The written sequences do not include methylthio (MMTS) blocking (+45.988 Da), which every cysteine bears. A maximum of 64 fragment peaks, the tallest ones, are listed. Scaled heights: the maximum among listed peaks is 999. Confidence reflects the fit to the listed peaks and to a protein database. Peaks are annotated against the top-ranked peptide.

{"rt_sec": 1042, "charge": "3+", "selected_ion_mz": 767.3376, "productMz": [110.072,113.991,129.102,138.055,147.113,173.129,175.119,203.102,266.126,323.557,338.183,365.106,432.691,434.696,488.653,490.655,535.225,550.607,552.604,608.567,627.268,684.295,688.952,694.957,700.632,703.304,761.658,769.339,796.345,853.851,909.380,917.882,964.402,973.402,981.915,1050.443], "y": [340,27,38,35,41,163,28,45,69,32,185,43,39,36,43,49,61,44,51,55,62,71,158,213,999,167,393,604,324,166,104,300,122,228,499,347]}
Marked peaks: 700.632 = y18+++, 981.915 = y17++, 761.658 = prec-NH3+++, 1050.443 = y18++, 110.072 = immonium H, 796.345 = y14++, 917.882 = y16++, 973.402 = y17-NH3++, 338.183 = b3, 853.851 = y15++, 173.129 = a2, 909.380 = y16-NH3++, 684.295 = y12++, 266.126 = internal-HQ, 627.268 = y11++, 535.225 = y9++, 434.696 = y7++, 175.119 = y1
Suggested sequence: TVHQQDHSNPSNSNNVEQSR + a sodium ion in place of a proton (+21.982 Da) (site open)
P(correct): 90%

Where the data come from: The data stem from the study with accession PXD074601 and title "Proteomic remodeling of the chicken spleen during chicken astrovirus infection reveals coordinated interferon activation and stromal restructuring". Sample species: Gallus gallus. Sample details: strain: specific-pathogen-free White Leghorn; material: spleen; time: 4 days post-infection. Proteins were proteolysed with trypsin. Source instrument: Q Exactive.